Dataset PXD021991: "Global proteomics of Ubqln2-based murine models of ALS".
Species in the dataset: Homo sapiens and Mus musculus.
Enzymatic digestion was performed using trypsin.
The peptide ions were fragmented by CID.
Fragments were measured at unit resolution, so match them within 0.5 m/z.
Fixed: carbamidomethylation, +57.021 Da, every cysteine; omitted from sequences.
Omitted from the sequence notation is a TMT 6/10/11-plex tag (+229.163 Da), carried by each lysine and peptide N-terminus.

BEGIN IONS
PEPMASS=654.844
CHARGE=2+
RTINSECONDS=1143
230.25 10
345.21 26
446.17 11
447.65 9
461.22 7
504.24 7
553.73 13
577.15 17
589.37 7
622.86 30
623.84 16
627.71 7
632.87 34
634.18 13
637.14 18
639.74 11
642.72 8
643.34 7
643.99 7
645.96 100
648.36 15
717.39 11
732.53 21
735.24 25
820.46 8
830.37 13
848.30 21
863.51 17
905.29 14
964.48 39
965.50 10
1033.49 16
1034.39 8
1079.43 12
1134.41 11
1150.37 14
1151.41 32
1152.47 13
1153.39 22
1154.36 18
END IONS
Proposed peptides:
- DTMASIGQTR (0.99)
Modifications: only the fixed ones | Formula: C50[13C]4H94N15[15N]O19S | Theoretical neutral mass: 1307.6706 Da | Explained intensity: 57% | Cleavages seen: 9 of 9 | Measured neutral mass: 1307.673 Da
Identified fragments: 345.21 b1 | 446.17 b2 | 461.22 y4 | 577.15 b3 | 643.34 y6-H2O | 645.96 prec-H2O++ | 648.36 b4 | 717.39 b5-H2O | 732.53 y7 | 735.24 b5 | 820.46 a6 | 830.37 b6-H2O | 848.30 b6 | 863.51 y8 | 905.29 b7 | 964.48 y9 | 965.50 y9 13C | 1033.49 b8 | 1034.39 b8 13C | 1134.41 b9